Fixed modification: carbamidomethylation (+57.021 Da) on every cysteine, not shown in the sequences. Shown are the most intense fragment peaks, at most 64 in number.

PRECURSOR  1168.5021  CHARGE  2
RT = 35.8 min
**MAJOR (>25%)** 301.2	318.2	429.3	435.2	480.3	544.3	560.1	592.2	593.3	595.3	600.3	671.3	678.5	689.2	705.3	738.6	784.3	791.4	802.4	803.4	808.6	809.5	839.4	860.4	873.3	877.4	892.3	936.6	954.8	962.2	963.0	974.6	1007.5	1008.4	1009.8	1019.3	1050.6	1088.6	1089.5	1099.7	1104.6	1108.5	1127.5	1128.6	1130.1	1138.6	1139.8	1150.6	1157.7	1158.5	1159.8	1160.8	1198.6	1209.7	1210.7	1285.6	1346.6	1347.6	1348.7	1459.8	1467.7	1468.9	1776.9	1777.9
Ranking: {"GNEQMGEMLHAMSEINESSNK": 0.99}
Mods: none; Elemental formula: C92H150N28O37S3; Calculated mass: 2334.9879 Da; Mass error: +0.8 ppm; Share of listed intensity explained: 40%
Fragment assignments:
435.2 y4
678.5 y6
791.4 y7
1007.5 y9
1138.6 y10
1209.7 y11
1346.6 y12
1459.8 y13
1776.9 y16
954.8 y17++
301.2 b3
429.3 b4
560.1 b5
877.4 b8
1127.5 b10
1198.6 b11
860.4 b8-NH3
1159.8 precursor-H2O++
1008.4 y9 iso1
1210.7 y11 iso1
1347.6 y12 iso1
1777.9 y16 iso1

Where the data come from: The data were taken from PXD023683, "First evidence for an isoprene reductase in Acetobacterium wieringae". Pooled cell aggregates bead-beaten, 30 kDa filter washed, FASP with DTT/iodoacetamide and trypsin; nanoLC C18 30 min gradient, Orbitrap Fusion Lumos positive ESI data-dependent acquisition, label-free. Conditions of this sample: organism: enrichment culture (Acetobacterium wieringae and Comamonas sp.); material: cells; medium: H2/bicarbonate minimal medium; treatment: isoprene; time: 10 days. Protein cleavage by trypsin. MS2 spectra: HCD, acquired on Orbitrap Fusion Lumos. Fragment tolerance: 0.5 m/z.